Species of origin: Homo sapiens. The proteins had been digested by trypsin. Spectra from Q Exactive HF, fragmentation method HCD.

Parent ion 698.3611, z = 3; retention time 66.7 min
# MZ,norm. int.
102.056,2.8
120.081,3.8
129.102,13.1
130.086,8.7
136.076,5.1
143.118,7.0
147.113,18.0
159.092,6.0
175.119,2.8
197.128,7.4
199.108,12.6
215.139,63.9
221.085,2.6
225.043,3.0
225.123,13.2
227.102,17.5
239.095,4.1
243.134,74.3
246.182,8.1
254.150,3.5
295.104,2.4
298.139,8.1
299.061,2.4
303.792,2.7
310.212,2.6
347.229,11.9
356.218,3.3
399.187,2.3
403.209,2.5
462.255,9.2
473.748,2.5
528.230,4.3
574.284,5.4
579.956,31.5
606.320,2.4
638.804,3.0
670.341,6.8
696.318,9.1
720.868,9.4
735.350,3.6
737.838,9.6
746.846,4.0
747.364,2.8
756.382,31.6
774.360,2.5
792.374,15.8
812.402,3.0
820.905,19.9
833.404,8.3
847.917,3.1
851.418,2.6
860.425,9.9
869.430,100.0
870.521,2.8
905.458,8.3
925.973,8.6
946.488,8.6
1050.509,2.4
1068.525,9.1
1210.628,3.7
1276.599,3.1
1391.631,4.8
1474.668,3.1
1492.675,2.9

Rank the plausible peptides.
ELIPEATEK[+14.0157]YLGGTDDTVK
Probability: 85%

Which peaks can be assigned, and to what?
mz,ion
102.06,a1+
129.10,y1-H2O+
130.09,y1-NH3+
136.08,Y immonium
147.11,y1+
199.11,int PE-CO
215.14,a2+
225.12,b2-H2O+
227.10,int PE
243.13,b2+
246.18,y2+
298.14,int PEA
347.23,y3+
356.22,b3+
399.19,int PEAT
462.26,y4+
528.23,int PEATE
579.96,y16+++
670.34,y12++
720.87,y13++
735.35,y7+
756.38,y14++
774.36,y8-H2O+
792.37,y8+
820.91,y15++
860.43,y16-H2O++
869.43,y16++
905.46,y9+
925.97,y17++
1050.51,y10-H2O+
1068.53,y10+
1210.63,y11+